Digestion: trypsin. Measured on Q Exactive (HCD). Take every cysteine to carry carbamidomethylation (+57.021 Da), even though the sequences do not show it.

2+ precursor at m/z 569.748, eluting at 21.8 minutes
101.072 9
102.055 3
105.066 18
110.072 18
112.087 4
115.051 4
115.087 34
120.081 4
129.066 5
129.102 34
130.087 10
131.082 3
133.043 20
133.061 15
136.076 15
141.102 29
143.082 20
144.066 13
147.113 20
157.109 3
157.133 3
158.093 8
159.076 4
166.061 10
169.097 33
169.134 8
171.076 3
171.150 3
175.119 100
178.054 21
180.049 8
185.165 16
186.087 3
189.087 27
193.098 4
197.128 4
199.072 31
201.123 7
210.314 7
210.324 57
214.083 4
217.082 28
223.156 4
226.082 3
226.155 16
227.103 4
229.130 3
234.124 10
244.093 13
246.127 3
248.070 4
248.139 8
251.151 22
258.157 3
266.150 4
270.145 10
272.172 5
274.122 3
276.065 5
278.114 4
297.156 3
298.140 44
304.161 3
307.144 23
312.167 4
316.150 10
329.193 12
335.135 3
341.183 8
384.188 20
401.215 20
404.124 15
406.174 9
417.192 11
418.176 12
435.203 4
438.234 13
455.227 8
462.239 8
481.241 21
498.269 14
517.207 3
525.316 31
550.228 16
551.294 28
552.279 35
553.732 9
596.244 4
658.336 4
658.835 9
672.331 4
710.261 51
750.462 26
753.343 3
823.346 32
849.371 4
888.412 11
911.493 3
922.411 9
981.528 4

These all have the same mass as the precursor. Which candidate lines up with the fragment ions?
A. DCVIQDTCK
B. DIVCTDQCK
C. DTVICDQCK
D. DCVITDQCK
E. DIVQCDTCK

DTVICDQCK, listed as C.

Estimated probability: 0.99
Interpreted peaks: 101.072 imm. Q, 129.102 y1-H2O, 130.087 y1-NH3, 133.043 imm. C(cam), 147.113 y1, 189.087 a2, 199.072 b2-H2O, 217.082 b2, 298.140 b3-H2O, 307.144 y2, 316.150 b3, 404.124 internal CDQ, 417.192 y3-H2O, 418.176 y3-NH3, 435.203 y3, 517.207 internal ICDQ, 550.228 y4, 710.261 y5, 823.346 y6, 922.411 y7